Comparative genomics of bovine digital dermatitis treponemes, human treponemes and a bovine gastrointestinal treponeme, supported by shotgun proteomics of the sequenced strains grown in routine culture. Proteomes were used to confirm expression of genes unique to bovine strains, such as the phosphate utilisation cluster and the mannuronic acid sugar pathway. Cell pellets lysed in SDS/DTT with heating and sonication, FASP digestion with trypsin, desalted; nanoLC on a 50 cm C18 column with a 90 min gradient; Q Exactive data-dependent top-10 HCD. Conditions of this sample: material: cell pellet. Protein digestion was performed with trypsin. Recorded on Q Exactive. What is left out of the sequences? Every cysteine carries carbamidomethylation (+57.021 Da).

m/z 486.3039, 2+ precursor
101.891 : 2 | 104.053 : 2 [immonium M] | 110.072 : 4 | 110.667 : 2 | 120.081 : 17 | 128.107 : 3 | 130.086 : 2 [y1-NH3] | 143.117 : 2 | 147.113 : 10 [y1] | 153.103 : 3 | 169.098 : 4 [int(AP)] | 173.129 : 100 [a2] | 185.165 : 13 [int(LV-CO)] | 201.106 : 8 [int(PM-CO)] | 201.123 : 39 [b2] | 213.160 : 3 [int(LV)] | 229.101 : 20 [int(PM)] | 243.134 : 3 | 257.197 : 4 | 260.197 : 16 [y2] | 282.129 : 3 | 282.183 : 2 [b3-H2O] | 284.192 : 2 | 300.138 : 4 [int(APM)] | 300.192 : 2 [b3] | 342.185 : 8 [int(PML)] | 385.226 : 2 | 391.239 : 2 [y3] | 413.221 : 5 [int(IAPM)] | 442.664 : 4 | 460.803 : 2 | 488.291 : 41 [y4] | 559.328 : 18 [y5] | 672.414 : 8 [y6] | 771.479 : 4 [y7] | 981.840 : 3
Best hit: SLVIAPMLK, probability 99%
Mods: none
Formula: C45H82N10O11S
Monoisotopic mass: 970.5885 Da
Mass error: +4.9 ppm
Cleavages seen: 7 of 8
Peptide ends: one end was not made by the enzyme
Stretches of unproven order: S1-L2